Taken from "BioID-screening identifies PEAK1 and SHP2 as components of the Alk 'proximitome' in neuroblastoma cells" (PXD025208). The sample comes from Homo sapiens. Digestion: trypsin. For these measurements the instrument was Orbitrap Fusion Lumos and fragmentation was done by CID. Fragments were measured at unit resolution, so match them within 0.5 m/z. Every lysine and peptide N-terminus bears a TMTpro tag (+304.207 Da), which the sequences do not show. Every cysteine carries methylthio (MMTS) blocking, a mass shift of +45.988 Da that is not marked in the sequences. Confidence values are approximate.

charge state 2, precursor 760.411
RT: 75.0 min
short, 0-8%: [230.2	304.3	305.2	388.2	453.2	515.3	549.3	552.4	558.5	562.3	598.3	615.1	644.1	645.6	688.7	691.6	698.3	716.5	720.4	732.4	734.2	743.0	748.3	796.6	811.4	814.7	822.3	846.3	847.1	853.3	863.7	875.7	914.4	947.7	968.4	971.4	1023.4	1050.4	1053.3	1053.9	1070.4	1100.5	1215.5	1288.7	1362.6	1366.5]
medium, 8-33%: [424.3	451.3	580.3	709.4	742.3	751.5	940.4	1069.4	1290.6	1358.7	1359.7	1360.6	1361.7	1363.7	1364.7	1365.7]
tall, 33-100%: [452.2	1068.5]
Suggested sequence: FPCLEEK
Reliability: 0.99
Lower-ranked matches: none in contention
Modified residues: only the fixed ones; Molecular formula: C56[13C]14H112N10[15N]4O18S2; Theoretical neutral mass: 1518.8072 Da; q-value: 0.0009; Species: Homo sapiens; Observed mass: 1518.807 Da
Peak annotations: 424.3 a1; 451.3 y1; 452.2 b1; 453.2 b1 isotope; 549.3 b2; 562.3 y2-H2O; 580.3 y2; 698.3 b3; 709.4 y3; 751.5 p-H2O++; 811.4 b4; 940.4 b5; 971.4 y5; 1050.4 y6-H2O; 1068.5 y6